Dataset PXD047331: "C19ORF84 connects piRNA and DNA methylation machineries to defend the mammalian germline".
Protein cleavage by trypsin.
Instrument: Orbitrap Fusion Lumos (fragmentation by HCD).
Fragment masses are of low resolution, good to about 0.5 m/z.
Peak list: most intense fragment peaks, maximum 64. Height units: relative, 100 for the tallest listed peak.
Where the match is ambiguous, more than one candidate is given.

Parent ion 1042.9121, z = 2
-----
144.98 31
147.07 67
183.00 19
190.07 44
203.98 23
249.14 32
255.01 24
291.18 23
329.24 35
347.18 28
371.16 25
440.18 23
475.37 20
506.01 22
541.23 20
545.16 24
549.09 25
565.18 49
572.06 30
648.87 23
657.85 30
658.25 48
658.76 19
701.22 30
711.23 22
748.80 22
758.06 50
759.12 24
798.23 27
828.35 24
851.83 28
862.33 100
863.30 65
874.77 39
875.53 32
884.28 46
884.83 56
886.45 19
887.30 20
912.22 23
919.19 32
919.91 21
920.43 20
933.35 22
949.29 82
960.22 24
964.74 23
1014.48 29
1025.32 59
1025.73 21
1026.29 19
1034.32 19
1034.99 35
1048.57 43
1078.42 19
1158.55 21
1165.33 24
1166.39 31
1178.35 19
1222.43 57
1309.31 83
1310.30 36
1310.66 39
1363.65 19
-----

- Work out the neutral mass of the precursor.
  2083.810 Da, found by subtracting 1.00728 from the m/z and multiplying the difference by 2.

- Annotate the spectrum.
  190.07 b1 | 291.18 a2 | 565.18 y4 | 572.06 b5-H2O | 748.80 y13 2+ | 862.33 y7 | 884.28 y16 2+ | 949.29 y8 | 1078.42 y9 | 1165.33 y10 | 1222.43 y11 | 1309.31 y12 | 1310.30 y12 isotope

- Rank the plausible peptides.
  [Acetyl]-M[Oxidation]EPSSWSGSESPAENM[Oxidation]ER
Est. probability: 0.99

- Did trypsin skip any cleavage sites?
  None present.

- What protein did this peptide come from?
  Transcriptional enhancer factor TEF-1 (Tead1, P30051), residues 1 to 18.

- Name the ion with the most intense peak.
  The identity of the m/z 862.33 peak is y7: the last 7 residues (PAENMER), charge 1+.

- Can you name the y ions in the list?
  y4, y7, y8, y9, y10, y11, y12, y13 and y16.